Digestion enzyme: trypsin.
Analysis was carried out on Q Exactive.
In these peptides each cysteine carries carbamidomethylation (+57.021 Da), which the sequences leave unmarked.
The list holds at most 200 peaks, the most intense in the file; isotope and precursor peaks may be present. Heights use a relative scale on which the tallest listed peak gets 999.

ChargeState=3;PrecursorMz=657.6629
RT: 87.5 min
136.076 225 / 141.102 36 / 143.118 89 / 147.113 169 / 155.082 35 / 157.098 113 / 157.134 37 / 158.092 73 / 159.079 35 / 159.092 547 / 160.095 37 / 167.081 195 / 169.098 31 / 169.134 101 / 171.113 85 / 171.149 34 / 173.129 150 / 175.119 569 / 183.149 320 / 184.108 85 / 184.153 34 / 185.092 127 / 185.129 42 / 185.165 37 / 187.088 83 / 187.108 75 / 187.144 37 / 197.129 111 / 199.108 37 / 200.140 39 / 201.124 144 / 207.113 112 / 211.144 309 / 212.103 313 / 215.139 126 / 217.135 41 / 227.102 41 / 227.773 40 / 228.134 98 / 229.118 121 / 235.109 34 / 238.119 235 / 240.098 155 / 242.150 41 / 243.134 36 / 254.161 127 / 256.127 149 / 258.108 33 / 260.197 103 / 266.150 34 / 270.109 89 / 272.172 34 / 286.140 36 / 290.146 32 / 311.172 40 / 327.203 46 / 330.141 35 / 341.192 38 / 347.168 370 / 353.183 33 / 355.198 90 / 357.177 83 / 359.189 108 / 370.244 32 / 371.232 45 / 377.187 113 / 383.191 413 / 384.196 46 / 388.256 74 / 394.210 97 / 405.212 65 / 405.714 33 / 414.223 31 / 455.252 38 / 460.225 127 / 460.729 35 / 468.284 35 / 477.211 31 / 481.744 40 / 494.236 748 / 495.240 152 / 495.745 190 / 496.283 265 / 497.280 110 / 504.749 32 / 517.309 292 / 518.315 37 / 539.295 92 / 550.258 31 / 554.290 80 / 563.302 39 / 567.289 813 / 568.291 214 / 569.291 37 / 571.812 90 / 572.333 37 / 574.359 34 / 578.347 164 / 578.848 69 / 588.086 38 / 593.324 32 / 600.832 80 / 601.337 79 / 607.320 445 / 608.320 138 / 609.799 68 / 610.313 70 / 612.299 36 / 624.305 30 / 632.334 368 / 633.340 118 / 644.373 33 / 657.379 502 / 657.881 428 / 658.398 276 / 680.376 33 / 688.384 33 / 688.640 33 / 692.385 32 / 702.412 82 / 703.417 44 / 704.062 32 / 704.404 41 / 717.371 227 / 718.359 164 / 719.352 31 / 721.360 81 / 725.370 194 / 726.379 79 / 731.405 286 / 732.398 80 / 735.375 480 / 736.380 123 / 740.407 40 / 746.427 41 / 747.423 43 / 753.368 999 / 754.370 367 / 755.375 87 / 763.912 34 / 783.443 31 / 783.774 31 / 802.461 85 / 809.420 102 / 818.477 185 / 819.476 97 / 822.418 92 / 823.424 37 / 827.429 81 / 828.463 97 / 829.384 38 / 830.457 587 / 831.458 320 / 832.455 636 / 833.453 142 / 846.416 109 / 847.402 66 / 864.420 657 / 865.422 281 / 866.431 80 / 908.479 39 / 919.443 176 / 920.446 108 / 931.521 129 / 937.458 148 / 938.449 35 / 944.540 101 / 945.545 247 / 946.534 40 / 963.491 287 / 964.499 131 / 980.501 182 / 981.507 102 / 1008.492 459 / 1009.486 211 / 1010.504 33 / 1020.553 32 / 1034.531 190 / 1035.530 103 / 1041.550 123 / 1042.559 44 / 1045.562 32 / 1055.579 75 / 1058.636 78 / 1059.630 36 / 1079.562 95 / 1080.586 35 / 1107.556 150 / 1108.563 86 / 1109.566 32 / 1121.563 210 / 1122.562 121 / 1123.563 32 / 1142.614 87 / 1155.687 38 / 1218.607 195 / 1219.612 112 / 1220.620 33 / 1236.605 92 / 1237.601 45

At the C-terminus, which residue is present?
R, that is, arginine.

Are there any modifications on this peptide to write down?
None to report.

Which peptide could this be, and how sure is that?
1. RPSPEWPSAVEQLFGDR, probability 99%

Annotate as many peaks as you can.
ion	m/z
y1	175.119
y2	290.146
y3	347.168
y4	494.236
y5	607.320
y6	735.375
y7	864.420
y8	963.491
y9	1034.531
y10	1121.563
y11	1218.607
b2	254.161
b3	341.192
b5	567.289
b6	753.368
b6 2+	377.187
b8	937.458
b9	1008.492
b9 2+	504.749
b10	1107.556
b11	1236.605
y1-NH3	158.092
y3-NH3	330.141
y4-NH3	477.211
y6-H2O	717.371
y6-NH3	718.359
y6-H2O 2+	359.189
y7-H2O	846.416
y7-NH3	847.402
b5-NH3	550.258
b8-H2O	919.443
b8-H2O 2+	460.225
b9-H2O 2+	495.745
a5	539.295
a6	725.370
a9	980.501
a10	1079.562
int AV-CO	143.118
int PS-CO	157.098
int PS-H2O	167.081
int AV	171.113
int PS	185.092
int PE-CO	199.108
int VE-CO	201.124
int PE	227.102
int VE	229.118
int PSA-H2O	238.119
int EQ-H2O	240.098
int QL	242.150
int PSA	256.127
int EQ	258.108
int PSAV	355.198
int VEQ	357.177
int PSAVEQ	612.299
imm(W)	159.092
imm(W) iso1	160.095
b8-H2O 2+ iso1	460.729
y4 iso1	495.240
b5 iso1	568.291
b5 iso2	569.291
y5 iso1	608.320
a6 iso1	726.379
y6 iso1	736.380
b6 iso1	754.370
b6 iso2	755.375
y7 iso1	865.422
y7 iso2	866.431
b8-H2O iso1	920.446
y8 iso1	964.499
a9 iso1	981.507
b9 iso1	1009.486
y9 iso1	1035.530
b10 iso1	1108.563
b10 iso2	1109.566
y10 iso1	1122.562
y10 iso2	1123.563
y11 iso1	1219.612
y11 iso2	1220.620
b11 iso1	1237.601

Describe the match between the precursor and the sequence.
The expected m/z is 657.6622, making the error +1.1 ppm.

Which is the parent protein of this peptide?
Thioester reductase (TE) domain-containing protein (MXAN_5389, Q1D1D7), residues 72 to 88.